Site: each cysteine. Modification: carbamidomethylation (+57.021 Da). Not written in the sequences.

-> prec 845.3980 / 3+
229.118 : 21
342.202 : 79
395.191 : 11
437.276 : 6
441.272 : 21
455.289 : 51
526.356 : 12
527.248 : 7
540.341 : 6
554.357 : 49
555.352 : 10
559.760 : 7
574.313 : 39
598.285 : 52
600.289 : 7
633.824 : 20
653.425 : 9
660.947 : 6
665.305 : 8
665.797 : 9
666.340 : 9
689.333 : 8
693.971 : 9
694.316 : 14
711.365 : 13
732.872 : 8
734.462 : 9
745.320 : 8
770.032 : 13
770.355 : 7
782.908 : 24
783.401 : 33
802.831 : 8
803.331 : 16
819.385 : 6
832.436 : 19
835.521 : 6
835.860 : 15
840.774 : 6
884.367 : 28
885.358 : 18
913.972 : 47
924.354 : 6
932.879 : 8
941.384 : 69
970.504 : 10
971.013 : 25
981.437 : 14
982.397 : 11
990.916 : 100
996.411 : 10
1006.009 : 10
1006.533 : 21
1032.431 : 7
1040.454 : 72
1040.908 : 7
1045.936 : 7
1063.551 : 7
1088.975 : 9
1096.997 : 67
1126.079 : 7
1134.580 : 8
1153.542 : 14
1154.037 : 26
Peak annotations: y4 574.313; y5 +D 689.333; y7 +YE 981.437; y8^2+ +H 559.760; y10^2+ +PN 665.305; y11^2+ +C 745.320; y12^2+ +D 802.831; y13^2+ +Y 884.367; y14^2+ +N 941.384; y15^2+ +V 990.916; y16^2+ +V 1040.454; y17^2+ +L 1096.997; y18^2+ +I 1153.542; b2 +DL 229.118; b3 +I 342.202; b4 +L 455.289; b5 +V 554.357; b6 +V 653.425; y14-NH3^2+ 932.879; y15-NH3^2+ 982.397; b4-H2O 437.276; y12^2+ 13C 803.331; y18^2+ 13C 1154.037
Top candidate: DLILVVNYDCPNHYEDYVHR
Probability: 0.99
Modified residues: only the fixed ones
Molecular formula: C113H164N30O35S
Monoisotopic mass: 2533.1696 Da
Precursor error: +1.0 ppm
Share of listed intensity explained: 57%
Bonds covered: 13 of 19
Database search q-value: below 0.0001
Measured neutral mass: 2533.172 Da
Order not shown by the fragments: D1-L2, P11-N12, Y14-E15, Y17-R20

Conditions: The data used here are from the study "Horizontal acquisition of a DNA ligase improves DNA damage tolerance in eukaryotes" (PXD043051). The sample under study is from Adineta vaga. Sample details: material: whole animal soluble protein extract. The peptides result from digestion with trypsin. Acquisition was done on timsTOF Pro.